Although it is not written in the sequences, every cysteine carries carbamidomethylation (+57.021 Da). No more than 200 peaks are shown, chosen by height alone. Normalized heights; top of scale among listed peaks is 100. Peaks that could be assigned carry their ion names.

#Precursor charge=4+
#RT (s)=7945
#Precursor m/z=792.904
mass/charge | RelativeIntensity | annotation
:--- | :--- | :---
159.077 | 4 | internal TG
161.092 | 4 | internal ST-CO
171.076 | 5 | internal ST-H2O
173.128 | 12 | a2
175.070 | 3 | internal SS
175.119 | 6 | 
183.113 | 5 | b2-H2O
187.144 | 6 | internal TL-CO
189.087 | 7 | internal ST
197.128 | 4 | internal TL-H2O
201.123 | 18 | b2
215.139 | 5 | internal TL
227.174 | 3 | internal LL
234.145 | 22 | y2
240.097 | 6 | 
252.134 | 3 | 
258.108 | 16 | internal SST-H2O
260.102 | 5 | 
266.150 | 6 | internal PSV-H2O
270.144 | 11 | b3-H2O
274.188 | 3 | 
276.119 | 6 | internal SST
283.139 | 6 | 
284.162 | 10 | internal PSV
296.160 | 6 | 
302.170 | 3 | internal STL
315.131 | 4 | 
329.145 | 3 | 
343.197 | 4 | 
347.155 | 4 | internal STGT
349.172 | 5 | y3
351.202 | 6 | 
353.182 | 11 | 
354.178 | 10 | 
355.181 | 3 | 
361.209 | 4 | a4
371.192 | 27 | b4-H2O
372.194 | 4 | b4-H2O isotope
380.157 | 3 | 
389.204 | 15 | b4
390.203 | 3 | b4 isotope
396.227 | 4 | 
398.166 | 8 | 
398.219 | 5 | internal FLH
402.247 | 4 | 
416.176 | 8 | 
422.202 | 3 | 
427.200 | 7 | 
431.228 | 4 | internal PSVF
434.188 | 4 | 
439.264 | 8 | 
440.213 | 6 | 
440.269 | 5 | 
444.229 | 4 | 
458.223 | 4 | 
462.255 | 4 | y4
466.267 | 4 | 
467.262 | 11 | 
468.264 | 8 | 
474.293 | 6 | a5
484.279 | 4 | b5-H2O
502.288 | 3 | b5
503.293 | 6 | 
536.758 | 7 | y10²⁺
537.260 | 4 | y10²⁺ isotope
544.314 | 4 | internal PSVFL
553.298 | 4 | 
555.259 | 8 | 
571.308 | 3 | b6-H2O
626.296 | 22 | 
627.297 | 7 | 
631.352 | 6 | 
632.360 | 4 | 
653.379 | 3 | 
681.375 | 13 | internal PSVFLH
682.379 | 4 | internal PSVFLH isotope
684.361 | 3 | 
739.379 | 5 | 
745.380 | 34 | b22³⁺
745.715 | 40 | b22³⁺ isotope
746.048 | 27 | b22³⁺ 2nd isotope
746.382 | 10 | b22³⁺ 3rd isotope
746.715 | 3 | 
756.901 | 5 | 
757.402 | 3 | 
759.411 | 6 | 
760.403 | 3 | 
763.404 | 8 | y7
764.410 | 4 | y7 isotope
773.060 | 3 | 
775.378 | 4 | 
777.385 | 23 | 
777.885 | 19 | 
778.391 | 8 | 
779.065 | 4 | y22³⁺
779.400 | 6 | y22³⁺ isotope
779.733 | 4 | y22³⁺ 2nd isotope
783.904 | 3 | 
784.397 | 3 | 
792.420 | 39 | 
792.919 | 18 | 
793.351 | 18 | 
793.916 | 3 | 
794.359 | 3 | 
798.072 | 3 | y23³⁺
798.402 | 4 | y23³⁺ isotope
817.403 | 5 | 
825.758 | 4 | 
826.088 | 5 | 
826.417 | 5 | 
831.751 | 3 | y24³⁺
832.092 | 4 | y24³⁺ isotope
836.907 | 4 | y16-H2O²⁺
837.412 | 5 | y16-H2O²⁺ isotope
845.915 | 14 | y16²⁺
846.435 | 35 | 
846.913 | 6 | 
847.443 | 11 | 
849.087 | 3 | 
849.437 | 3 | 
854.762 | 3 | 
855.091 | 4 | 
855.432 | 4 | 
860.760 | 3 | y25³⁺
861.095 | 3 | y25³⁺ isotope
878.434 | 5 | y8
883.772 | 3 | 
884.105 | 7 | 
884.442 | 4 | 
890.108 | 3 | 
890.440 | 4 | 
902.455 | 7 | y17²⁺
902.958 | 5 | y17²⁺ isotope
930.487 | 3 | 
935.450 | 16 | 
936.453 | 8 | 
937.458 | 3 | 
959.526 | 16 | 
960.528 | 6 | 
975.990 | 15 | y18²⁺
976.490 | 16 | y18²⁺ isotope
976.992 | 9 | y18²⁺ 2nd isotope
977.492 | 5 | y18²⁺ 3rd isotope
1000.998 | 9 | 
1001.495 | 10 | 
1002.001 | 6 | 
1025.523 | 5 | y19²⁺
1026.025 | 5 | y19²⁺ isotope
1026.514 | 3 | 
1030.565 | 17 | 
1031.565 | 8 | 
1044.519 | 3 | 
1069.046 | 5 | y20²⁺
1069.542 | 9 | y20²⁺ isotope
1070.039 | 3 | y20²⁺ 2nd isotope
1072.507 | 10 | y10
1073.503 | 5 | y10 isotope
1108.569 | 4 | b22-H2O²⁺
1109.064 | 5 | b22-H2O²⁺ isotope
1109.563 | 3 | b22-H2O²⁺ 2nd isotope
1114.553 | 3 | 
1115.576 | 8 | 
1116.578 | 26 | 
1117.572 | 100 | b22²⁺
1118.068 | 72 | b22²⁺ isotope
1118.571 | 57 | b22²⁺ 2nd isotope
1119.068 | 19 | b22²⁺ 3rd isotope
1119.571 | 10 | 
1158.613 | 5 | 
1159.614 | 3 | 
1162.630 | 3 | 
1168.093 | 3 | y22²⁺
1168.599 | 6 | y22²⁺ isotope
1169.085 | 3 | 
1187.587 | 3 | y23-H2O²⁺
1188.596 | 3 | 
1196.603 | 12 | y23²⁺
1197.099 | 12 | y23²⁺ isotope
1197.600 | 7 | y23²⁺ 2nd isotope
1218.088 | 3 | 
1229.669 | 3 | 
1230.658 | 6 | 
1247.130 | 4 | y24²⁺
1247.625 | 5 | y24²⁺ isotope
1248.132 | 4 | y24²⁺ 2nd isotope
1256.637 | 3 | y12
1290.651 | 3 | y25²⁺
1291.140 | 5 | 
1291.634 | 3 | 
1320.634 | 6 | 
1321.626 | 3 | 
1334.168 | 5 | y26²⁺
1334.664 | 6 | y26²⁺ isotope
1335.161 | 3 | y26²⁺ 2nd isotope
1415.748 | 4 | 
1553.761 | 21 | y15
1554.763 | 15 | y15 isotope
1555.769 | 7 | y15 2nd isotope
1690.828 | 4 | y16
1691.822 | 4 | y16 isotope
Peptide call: ISSTLSSTGTPSVFLHPAEALHGDMGLLDSK
Confidence in the match: 0.99
Elemental formula: C138H222N36O47S | Calculated mass: 3167.5809 Da | Matched intensity: 57% | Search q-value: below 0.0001 | Source protein: Uncharacterized phosphosugar isomerase aq_1546 (aq_1546, O67500) | Position in protein: 61-91

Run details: Source species: Aquifex aeolicus. Proteins were proteolysed with trypsin. Instrument used: Q Exactive. Fragmentation used: HCD.